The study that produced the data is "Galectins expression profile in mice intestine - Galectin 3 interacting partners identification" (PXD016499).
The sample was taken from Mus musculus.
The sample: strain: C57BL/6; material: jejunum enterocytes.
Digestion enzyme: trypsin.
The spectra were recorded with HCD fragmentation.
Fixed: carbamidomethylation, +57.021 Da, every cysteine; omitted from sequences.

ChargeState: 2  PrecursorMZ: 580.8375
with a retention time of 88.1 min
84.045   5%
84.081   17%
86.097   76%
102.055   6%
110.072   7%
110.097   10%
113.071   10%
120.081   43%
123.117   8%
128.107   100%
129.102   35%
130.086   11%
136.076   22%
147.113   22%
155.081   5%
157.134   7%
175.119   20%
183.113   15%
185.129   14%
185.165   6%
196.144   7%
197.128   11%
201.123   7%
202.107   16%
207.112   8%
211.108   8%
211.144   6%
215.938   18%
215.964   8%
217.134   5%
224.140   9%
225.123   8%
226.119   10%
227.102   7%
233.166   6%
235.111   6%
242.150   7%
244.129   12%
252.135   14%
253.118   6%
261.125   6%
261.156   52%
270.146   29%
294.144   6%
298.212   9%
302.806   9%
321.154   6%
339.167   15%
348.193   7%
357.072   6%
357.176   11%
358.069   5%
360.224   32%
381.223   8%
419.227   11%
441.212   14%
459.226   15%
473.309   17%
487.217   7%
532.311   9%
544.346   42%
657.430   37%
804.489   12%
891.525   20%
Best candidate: (ac)-LNSFIALVNK
Assignment confidence: 85%
Could also be: anything else (15%)
PTMs: acetylation on the N-terminus; Chemical formula: C54H89N13O15; Theoretical neutral mass: 1159.6601 Da; Precursor error: +0.3 ppm; Intensity explained: 66%; Protein: Cytochrome P450 2D26 (Cyp2d26, Q8CIM7); Position in protein: 247-256; Neutral mass: 1159.660 Da; Stretches of unproven order: L1-N2
Fragment annotation:
84.045   5% unassigned
84.081   17% imm. K-NH3
86.097   76% imm. L/I
102.055   6% unassigned
110.072   7% unassigned
110.097   10% unassigned
113.071   10% unassigned
120.081   43% imm. F
123.117   8% unassigned
128.107   100% a(1)+
129.102   35% y(1)-H2O+
130.086   11% y(1)-NH3+
136.076   22% unassigned
147.113   22% y(1)+
155.081   5% unassigned
157.134   7% IA-CO internal
175.119   20% unassigned
183.113   15% unassigned
185.129   14% IA internal
185.165   6% unassigned
196.144   7% unassigned
197.128   11% unassigned
201.123   7% unassigned
202.107   16% unassigned
207.112   8% unassigned
211.108   8% unassigned
211.144   6% unassigned
215.938   18% unassigned
215.964   8% unassigned
217.134   5% unassigned
224.140   9% unassigned
225.123   8% unassigned
226.119   10% unassigned
227.102   7% unassigned
233.166   6% unassigned
235.111   6% unassigned
242.150   7% a(2)+
244.129   12% y(2)-NH3+
252.135   14% b(2)-H2O+
253.118   6% b(2)-NH3+
261.125   6% unassigned
261.156   52% y(2)+
270.146   29% b(2)+
294.144   6% unassigned
298.212   9% IAL internal
302.806   9% unassigned
321.154   6% unassigned
339.167   15% b(3)-H2O+
348.193   7% SFI internal
357.072   6% unassigned
357.176   11% b(3)+
358.069   5% unassigned
360.224   32% y(3)+
381.223   8% unassigned
419.227   11% SFIA internal
441.212   14% unassigned
459.226   15% unassigned
473.309   17% y(4)+
487.217   7% b(4)-NH3+
532.311   9% unassigned
544.346   42% y(5)+
657.430   37% y(6)+
804.489   12% y(7)+
891.525   20% y(8)+